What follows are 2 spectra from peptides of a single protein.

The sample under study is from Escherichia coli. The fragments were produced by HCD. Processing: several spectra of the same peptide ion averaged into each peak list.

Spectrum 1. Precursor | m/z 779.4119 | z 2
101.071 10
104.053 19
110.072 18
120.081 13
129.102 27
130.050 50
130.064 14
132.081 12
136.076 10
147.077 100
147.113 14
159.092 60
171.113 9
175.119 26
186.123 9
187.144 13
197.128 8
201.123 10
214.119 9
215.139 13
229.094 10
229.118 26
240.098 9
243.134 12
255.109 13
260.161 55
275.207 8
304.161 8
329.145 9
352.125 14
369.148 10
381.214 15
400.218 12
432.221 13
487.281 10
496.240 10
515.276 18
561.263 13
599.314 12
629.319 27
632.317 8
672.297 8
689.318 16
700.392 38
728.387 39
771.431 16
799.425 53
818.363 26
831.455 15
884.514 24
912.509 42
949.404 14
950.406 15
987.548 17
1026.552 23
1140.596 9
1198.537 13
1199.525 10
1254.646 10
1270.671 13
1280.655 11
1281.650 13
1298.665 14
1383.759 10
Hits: {"RNMINVALNNGTLQ": 0.99}
Peak assignments:
| m/z | ion |
|---|---|
| 147.08 | y1 |
| 260.16 | y2 |
| 515.28 | b4 |
| 629.32 | b5 |
| 728.39 | b6 |
| 799.43 | b7 |
| 400.22 | b7++ |
| 912.51 | b8 |
| 1026.55 | b9 |
| 1140.60 | b10 |
| 599.31 | b11++ |
| 1298.67 | b12 |
| 130.05 | y1-NH3 |
| 243.13 | y2-NH3 |
| 1280.66 | b12-H2O |
| 1281.65 | b12-NH3 |
| 487.28 | a4 |
| 700.39 | a6 |
| 771.43 | a7 |
| 884.51 | a8 |
| 1270.67 | a12 |
| 171.11 | int(VA) |
| 186.12 | int(NV-CO) |
| 187.14 | int(TL-CO) |
| 197.13 | int(TL-H2O) |
| 214.12 | int(NV) |
| 215.14 | int(TL) |
| 229.09 | int(NN) |
| 101.07 | imm Q |
| 104.05 | imm M |

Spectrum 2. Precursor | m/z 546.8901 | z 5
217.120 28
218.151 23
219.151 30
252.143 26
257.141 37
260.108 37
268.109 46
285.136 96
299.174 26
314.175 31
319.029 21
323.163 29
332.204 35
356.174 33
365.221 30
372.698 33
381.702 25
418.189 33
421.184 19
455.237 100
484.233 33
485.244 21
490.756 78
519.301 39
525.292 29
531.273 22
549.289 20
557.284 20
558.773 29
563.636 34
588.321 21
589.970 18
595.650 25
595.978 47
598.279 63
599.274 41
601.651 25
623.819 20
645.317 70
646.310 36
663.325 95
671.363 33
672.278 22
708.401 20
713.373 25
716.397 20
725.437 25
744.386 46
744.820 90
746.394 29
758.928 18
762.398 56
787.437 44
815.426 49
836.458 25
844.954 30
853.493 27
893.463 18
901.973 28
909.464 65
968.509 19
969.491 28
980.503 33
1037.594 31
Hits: {"RNM[Oxidation]INVALNN[Deamidated]GTLQHPVKGVHTGSR": 0.95}
Peak assignments:
| m/z | ion |
|---|---|
| 557.28 | y5 |
| 713.37 | y7 |
| 1037.59 | y10 |
| 519.30 | y10++ |
| 708.40 | y13++ |
| 758.93 | y14++ |
| 787.44 | y15++ |
| 525.29 | y15+++ |
| 844.95 | y16++ |
| 563.64 | y16+++ |
| 901.97 | y17++ |
| 601.65 | y17+++ |
| 418.19 | b3 |
| 531.27 | b4 |
| 645.32 | b5 |
| 323.16 | b5++ |
| 744.39 | b6 |
| 372.70 | b6++ |
| 815.43 | b7 |
| 893.46 | y17-NH3++ |
| 716.40 | a6 |
| 299.17 | int(ALN) |
| 646.31 | b5 isotope |

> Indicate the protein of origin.
Small ribosomal subunit protein uS5 (rpsE, P0A7W1).

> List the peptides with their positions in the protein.
RNMINVALNNGTLQ (69-82), RNMINVALNNGTLQHPVKGVHTGSR (69-93).

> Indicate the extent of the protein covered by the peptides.
15% of the sequence (25 out of 167 residues).